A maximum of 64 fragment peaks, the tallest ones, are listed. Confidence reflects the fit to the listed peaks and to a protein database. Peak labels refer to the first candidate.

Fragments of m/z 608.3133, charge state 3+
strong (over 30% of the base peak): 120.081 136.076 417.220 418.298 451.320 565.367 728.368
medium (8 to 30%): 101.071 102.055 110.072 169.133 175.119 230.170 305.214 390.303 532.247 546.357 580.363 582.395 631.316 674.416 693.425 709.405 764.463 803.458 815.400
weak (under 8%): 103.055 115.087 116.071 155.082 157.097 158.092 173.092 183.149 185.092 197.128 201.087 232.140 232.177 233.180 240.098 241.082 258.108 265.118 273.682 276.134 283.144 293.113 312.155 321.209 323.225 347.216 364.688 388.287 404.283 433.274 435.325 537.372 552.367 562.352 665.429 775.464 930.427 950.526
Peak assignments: 175.119 [y1+ +R] | 232.140 [y2+ +G] | 417.220 [y4+ +GQ] | 532.247 [y5+ +D] | 631.316 [y6+ +V] | 728.368 [y7+ +P] | 364.688 [y7++] | 815.400 [y8+ +S] | 930.427 [y9+ +D] | 418.298 [b1+ +[TMTpro]-L] | 565.367 [b2+ +F] | 693.425 [b3+ +Q] | 764.463 [b4+ +A] | 158.092 [y1-NH3+] | 390.303 [a1+] | 537.372 [a2+] | 665.429 [a3+] | 157.097 [int(SP-CO)] | 169.133 [int(PV-CO)] | 173.092 [int(AE-CO)] | 185.092 [int(SP)] | 197.128 [int(PV)] | 201.087 [int(AE)] | 276.134 [int(FQ)] | 312.155 [int(PVD)] | 101.071 [immonium Q] | 102.055 [immonium E] | 120.081 [immonium F] | 305.214 [tag ion]
Putative peptide: [TMTpro]-LFQAEDSPVDGQGR
Probability: 99%
Next best: none in contention
Modifications: a TMTpro tag on the N-terminus
Matched intensity: 66%
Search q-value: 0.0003
Measured neutral mass: 1821.918 Da
Order not fixed by the main ion series: G11-Q12
Probable second peptide in the scan: [TMTpro]-LQQEFYEEK[TMTpro] (3+), giving 451.320 [y1+] | 546.357 [b2+] | 580.363 [y2+] | 674.416 [b3+] | 709.405 [y3+] | 803.458 [b4+] | 950.526 [b5+]

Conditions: The biological source of the sample is Homo sapiens. Sample details: strain: HEK293; material: cells; fraction: 8. enzyme=trypsin. Run on Q Exactive, fragmented with HCD.